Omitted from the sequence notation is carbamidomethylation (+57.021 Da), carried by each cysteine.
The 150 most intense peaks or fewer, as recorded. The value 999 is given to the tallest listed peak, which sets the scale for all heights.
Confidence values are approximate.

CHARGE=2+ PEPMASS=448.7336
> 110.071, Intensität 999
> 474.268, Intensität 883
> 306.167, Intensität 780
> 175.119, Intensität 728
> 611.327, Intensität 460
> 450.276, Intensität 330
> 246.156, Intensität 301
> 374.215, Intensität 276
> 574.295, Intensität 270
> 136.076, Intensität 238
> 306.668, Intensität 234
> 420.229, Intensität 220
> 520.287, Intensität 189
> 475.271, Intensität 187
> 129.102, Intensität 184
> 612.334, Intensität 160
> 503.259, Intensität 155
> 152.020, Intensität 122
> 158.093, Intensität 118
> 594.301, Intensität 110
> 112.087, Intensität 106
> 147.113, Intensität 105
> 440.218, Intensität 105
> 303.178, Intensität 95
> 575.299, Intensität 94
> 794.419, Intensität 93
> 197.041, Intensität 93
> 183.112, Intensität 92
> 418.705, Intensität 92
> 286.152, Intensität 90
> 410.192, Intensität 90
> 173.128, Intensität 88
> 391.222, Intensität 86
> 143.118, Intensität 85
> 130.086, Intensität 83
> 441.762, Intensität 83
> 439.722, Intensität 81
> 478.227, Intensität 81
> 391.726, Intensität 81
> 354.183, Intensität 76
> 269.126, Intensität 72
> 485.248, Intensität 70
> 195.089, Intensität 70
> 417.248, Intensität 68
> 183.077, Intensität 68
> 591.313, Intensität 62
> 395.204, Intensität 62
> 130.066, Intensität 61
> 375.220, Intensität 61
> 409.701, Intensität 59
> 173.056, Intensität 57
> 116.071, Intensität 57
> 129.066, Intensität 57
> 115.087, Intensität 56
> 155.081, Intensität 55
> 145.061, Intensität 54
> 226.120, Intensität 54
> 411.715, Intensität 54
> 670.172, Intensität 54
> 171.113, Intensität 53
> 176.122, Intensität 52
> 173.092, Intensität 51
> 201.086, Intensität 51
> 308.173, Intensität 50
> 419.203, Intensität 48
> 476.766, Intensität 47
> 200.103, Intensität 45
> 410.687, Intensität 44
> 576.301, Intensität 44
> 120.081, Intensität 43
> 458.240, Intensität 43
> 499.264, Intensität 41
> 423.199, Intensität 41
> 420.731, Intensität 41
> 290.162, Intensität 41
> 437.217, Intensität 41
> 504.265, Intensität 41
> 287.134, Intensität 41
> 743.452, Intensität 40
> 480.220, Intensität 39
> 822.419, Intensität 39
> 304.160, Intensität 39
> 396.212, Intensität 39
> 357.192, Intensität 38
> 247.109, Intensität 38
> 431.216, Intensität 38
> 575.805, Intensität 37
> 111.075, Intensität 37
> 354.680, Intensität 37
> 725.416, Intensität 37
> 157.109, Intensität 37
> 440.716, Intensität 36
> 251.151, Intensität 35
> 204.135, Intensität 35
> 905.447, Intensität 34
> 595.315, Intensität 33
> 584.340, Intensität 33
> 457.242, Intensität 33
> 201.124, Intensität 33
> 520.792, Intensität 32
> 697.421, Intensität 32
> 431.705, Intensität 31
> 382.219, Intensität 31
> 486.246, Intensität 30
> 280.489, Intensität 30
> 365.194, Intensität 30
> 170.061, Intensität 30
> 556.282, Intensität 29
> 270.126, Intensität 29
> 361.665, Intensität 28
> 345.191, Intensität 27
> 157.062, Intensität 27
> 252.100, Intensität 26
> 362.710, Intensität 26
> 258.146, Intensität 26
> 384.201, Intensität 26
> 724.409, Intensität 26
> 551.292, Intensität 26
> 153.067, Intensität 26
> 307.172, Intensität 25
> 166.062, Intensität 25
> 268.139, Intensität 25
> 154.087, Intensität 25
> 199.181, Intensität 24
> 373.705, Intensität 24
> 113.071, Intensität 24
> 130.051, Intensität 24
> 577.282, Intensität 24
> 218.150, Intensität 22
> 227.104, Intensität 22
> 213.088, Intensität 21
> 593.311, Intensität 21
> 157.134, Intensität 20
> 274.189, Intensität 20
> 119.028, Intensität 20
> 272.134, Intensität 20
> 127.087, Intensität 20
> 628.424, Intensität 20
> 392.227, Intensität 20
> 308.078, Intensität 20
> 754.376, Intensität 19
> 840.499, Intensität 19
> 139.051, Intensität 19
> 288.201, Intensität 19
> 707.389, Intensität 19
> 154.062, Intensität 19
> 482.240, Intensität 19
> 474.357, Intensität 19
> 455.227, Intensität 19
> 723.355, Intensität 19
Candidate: DGLHGIQ(deam)R - 0.95
Modifications: deamidation on Q7
Calculated mass: 895.4512 Da
Error: +1.6 ppm
Share of listed intensity explained: 49%
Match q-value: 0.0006
From protein: Laminin subunit alpha-3 (LAMA3, Q16787)
Location: 2271-2278
Neutral mass: 895.453 Da
Residues the ladder does not order: none
Fragment assignments: Imm-H = 110.071, y4 = 474.268, y5 2+ = 306.167, y1 = 175.119, y5 = 611.327, y5 2+ M+1 = 306.668, y4 M+1 = 475.271, y5 M+1 = 612.334, y1-NH3 = 158.093, y5-NH3 = 594.301, Imm-R-NH3 = 112.087, prec-NH3 2+ = 440.218, y2-H2O = 286.152, y7 2+ = 391.222, int(GL-CO) = 143.118, y7 2+ M+1 = 391.726, int(HG) = 195.089, y3 = 417.248, a4 = 395.204, b2 = 173.056, a2 = 145.061, int(GL) = 171.113, y1 M+1 = 176.122, int(GLH) = 308.173, b4 = 423.199, int(HGIQ(deam)) = 437.217, y2-NH3 = 287.134, b5 = 480.220, y2 = 304.160, Imm-H M+1 = 111.075, y1-H2O = 157.109, prec-NH3 2+ M+1 = 440.716, int(LH) = 251.151, y4-NH3 = 457.242, int(GLHG) = 365.194, y6 2+ = 362.710, a3 = 258.146, y6 = 724.409, y5 2+ M+2 = 307.172, y7 2+ M+2 = 392.227, y6-NH3 = 707.389

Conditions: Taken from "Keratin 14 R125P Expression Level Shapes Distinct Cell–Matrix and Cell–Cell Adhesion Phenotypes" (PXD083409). Species sampled: Homo sapiens. Conditions of this sample: material: integrin adhesion complexes from keratinocytes; time: 72 h culture; extract: DTBP-crosslinked integrin adhesion complex isolation, in-gel trypsin digestion. Protease for the digest: trypsin. Mass spectrometer used: Q Exactive HF.